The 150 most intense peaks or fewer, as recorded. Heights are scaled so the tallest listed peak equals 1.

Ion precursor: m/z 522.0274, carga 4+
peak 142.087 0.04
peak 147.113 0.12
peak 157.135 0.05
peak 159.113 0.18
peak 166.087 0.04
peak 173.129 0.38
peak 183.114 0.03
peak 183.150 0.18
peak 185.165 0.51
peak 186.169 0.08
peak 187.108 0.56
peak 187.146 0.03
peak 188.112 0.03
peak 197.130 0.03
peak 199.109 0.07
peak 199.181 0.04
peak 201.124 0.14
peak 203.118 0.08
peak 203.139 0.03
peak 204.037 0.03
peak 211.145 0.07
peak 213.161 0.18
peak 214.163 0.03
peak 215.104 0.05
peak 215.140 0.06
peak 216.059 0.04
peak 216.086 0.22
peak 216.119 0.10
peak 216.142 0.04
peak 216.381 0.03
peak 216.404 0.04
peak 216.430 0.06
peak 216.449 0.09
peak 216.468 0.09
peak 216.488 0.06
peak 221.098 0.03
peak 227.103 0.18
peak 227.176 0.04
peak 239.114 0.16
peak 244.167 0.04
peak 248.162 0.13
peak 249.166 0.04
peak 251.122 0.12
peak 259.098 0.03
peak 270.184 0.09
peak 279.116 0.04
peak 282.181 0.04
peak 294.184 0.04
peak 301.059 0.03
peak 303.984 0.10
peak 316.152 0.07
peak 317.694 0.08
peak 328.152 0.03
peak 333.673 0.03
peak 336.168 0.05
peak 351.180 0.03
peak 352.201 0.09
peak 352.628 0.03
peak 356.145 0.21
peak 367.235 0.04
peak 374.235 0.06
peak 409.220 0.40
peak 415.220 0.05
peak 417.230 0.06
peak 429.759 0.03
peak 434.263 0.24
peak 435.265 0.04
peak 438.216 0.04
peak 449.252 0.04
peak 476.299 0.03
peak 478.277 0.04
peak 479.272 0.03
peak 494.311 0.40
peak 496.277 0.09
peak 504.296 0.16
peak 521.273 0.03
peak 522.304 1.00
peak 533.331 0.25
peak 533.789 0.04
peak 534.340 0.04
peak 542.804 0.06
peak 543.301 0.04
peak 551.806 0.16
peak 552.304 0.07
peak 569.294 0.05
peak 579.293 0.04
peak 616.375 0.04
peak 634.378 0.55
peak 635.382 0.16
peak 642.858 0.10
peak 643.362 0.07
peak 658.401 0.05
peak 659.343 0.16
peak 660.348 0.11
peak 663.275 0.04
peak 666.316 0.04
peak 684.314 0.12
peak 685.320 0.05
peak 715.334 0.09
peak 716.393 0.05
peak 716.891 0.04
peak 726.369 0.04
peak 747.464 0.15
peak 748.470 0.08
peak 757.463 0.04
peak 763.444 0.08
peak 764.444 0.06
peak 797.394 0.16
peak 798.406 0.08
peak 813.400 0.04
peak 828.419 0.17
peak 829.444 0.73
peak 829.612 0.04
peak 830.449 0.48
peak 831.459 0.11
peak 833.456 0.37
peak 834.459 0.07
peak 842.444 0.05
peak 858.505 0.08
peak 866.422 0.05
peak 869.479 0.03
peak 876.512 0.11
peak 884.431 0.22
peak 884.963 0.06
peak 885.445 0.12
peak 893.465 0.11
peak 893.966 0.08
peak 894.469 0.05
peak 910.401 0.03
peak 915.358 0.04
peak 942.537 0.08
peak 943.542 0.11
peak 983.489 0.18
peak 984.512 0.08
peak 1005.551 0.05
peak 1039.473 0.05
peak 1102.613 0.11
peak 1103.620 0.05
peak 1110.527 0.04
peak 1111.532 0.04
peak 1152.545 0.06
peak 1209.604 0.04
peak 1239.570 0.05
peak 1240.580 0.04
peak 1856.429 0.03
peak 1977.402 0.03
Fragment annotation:
147.113	y1
248.162	y2
434.263	y3
533.331	y4
634.378	y5
317.694	y5^2
747.464	y6
374.235	y6^2
876.512	y7
1005.551	y8
1102.613	y9
551.806	y9^2
893.465	y15^2
187.108	b2
415.220	b4
983.489	b9
1209.604	b11
726.369	b13^2
417.230	y3-17
616.375	y5-18
858.505	y7-18
429.759	y7-18^2
542.804	y9-18^2
984.512	y17-18^2
282.181	b3-18
496.277	b5-18
159.113	a2
316.152	internal SLD
351.180	internal VNH
356.145	internal PEE
188.112	b2 isotope
249.166	y2 isotope
435.265	y3 isotope
543.301	y9-18^2 isotope
552.304	y9^2 isotope
635.382	y5 isotope
748.470	y6 isotope
893.966	y15^2 isotope
894.469	y15^2 2nd isotope
1103.620	y9 isotope
Best match: VSLDVNHFAPEELTVK[Carboxymethyl]TK
Match confidence: moderate
Neutral mass: 2084.080 Da

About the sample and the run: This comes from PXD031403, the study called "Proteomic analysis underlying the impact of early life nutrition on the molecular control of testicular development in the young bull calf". The origin of the sample is Bos taurus. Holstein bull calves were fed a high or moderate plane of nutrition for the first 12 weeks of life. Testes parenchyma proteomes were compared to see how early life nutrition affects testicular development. The sample: material: testes parenchyma. The proteins had been digested by trypsin. Fragment spectra were generated by HCD and measured on Q Exactive.